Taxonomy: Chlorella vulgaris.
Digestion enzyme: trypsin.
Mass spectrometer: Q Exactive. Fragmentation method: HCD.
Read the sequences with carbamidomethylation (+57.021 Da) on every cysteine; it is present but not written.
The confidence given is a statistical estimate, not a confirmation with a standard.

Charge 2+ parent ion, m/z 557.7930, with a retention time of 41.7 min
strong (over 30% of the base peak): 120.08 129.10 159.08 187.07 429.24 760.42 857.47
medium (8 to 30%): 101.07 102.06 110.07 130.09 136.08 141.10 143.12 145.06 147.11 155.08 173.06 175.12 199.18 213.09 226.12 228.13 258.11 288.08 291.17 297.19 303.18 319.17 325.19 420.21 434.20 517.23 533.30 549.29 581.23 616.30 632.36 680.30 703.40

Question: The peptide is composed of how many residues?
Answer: Length: 12 residues.

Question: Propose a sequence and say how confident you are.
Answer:
1. DAAPGAVIEGSK (near certain)

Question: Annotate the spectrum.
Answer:
102.06  immonium E
129.10  y1-H2O
130.09  y1-NH3
145.06  internal GS
147.11  y1
155.08  internal PG
159.08  a2
187.07  b2
226.12  internal APG
228.13  internal GAV
258.11  b3
291.17  y3
325.19  internal PGAV
420.21  y4
429.24  y9++
533.30  y5
632.36  y6
703.40  y7
760.42  y8
857.47  y9